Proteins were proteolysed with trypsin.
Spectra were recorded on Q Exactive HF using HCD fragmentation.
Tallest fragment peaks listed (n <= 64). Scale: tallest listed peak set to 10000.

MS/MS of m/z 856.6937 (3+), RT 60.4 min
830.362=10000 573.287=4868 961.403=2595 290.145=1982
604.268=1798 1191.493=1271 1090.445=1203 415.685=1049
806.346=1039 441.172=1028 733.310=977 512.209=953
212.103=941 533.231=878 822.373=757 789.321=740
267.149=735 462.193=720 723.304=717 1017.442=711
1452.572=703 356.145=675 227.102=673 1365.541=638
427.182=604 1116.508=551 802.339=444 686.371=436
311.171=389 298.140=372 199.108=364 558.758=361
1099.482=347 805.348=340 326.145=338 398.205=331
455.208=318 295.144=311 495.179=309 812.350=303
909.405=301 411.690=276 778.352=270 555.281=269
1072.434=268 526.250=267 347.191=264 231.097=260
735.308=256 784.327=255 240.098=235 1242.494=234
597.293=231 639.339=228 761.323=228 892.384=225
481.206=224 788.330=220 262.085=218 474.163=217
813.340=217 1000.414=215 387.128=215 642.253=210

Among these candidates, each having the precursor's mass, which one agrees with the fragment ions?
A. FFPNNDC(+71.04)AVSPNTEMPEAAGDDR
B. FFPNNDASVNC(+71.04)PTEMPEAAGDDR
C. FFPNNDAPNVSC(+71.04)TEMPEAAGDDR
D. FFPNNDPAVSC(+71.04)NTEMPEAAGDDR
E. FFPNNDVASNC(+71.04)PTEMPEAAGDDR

Chosen: C (FFPNNDAPNVSC(+71.04)TEMPEAAGDDR). Ion matches (b and y): 13 for A, 14 for B, 18 for C, 13 for D and 13 for E.

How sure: 0.90
Fragment annotation: 199.11 int(PE-CO), 212.10 int(PN), 227.10 int(PE), 231.10 int(TE), 262.09 int(SC(+71.04)), 267.15 a2, 290.15 y2, 295.14 b2, 298.14 int(PEA), 311.17 int(PNV), 326.15 int(PNN), 398.21 int(PNVS), 415.69 y8(2+), 441.17 int(PNND), 462.19 y4, 481.21 y9(2+), 512.21 int(PNNDA), 533.23 y5, 604.27 y6, 733.31 y7, 735.31 b6, 778.35 a7, 788.33 b7-H2O, 789.32 b7-NH3, 806.35 b7, 812.35 y8-H2O, 813.34 y8-NH3, 830.36 y8, 961.40 y9, 1000.41 b9-NH3, 1017.44 b9, 1072.43 y10-H2O, 1090.45 y10, 1099.48 b10-NH3, 1116.51 b10, 1191.49 y11, 1365.54 y12, 1452.57 y13